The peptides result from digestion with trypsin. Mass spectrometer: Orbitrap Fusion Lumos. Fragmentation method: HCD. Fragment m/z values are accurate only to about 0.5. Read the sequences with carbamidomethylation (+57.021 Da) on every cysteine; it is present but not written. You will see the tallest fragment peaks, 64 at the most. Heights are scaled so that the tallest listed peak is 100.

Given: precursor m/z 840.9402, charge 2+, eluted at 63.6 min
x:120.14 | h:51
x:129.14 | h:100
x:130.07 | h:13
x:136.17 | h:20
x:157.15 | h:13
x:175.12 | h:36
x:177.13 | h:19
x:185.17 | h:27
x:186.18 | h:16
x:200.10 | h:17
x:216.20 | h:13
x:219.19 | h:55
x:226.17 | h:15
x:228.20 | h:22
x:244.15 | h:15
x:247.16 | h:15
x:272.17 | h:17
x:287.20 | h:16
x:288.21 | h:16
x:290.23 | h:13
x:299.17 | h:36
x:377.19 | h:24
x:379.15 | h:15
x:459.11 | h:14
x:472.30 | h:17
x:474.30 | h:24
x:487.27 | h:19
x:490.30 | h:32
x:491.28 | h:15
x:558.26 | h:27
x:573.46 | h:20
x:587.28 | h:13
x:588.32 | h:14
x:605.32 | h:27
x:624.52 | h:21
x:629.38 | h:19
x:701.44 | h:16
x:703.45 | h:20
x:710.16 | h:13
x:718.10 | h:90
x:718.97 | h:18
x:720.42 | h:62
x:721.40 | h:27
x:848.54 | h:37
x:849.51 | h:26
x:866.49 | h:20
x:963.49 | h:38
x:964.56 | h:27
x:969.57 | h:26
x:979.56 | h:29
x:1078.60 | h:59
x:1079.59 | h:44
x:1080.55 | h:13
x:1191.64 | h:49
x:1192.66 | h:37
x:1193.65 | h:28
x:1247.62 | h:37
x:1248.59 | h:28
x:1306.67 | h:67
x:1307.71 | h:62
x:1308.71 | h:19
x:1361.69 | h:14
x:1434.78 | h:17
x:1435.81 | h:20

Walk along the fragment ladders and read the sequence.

The precursor ion (m/z 840.9402, charge 2+) has a neutral mass of 1679.866 Da.

y ions, from the C-terminus, starting at water plus a proton (19.018):
y1 175.12: +156.10 = R
y2 288.21: +113.09 = L/I
y3 474.30: +186.09 = W
y4 573.46: +99.16 = V
y5 701.44: +127.98 = K/Q
y6 848.54: +147.10 = F
y7 963.49: +114.95 = D
y8 1078.60: +115.11 = D
y9 1191.64: +113.04 = L/I
y10 1306.67: +115.03 = D
y11 1434.78: +128.11 = K/Q
Subtract the last y ion from the whole peptide (MH+): 246.09 = a gap (could be D + M, or F + V, or M(+15.99) + V, in either order)

b series, read from the N-terminus, beginning at a proton (1.007):
b2 247.16: +246.15 = a gap (could be D + M, or F + V, or M(+15.99) + V, in either order)
b4 490.30: +243.14 = a gap (could be D + K/Q, or E + N, or G + W, or R + S, in either order)

What the steps support is (246.15 Da)(K/Q)DLDDF(K/Q)VWLR; they leave the rest open. L is written for L/I.

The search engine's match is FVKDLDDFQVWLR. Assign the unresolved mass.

246.15 = FV (calculated 246.137)
The peptide's calculated mass is 1679.867 Da.

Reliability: 99%
Peak labels: 157.15 (y1-H2O); 175.12 (y1); 219.19 (a2); 247.16 (b2); 288.21 (y2); 472.30 (b4-H2O); 474.30 (y3); 490.30 (b4); 573.46 (y4); 701.44 (y5); 718.10 (y11²⁺); 848.54 (y6); 963.49 (y7); 964.56 (y7 M+1); 1078.60 (y8); 1079.59 (y8 M+1); 1191.64 (y9); 1192.66 (y9 M+1); 1306.67 (y10); 1307.71 (y10 M+1); 1434.78 (y11)